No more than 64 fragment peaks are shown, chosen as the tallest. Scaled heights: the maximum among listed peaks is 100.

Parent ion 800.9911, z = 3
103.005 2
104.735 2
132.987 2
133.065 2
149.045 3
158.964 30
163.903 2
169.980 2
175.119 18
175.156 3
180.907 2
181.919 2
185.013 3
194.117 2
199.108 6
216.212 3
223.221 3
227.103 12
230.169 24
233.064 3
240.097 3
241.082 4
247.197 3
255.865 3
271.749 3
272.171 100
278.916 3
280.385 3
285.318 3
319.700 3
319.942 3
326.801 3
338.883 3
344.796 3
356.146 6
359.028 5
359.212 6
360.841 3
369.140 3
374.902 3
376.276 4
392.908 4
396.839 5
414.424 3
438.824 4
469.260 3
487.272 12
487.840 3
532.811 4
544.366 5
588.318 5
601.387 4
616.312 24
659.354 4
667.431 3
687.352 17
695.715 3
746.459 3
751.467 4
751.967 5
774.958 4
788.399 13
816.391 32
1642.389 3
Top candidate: [TMT6plex]-EQEAEPEEQEEDS[Phospho]SSDPR via the M+1 peak
Match probability: 0.35
Lower-ranked matches: [TMT6plex]-EQEAEPEEQEEDSSS[Phospho]DPR via the M+1 peak [0.20]; [TMT6plex]-EQEAEPEEQEEDSS[Phospho]SDPR via the M+1 peak [0.20]; other [0.25]
The peaks do not settle the modification site.
Measured neutral mass: 2399.951 Da (M+1 peak)
Peak labels, taking the likeliest candidate: 175.119 y1, 199.108 int(EP-CO), 227.103 int(EP), 230.169 cleaved tag, 272.171 y2, 356.146 int(EPE), 359.212 b1, 469.260 b2-H2O, 487.272 b2, 588.318 a3, 616.312 b3, 659.354 a4, 687.352 b4, 788.399 a5, 816.391 b5

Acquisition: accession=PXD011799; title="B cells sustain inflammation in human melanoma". Species sampled: Homo sapiens. SDS lysis, FASP tryptic digestion, C18 desalting, TMT 10plex labelling, pooling, off-line high-pH reversed-phase fractionation (12 fractions), TiO2 phosphopeptide enrichment; nanoLC-MS/MS on Orbitrap Fusion Lumos. The sample: material: EBV-immortalized B cells (peripheral blood and tumor-associated); extract: TiO2 phosphopeptide enrichment; fraction: 9. Enzyme used for proteolysis: trypsin. Note that the data were acquired on Orbitrap Fusion Lumos with HCD fragmentation.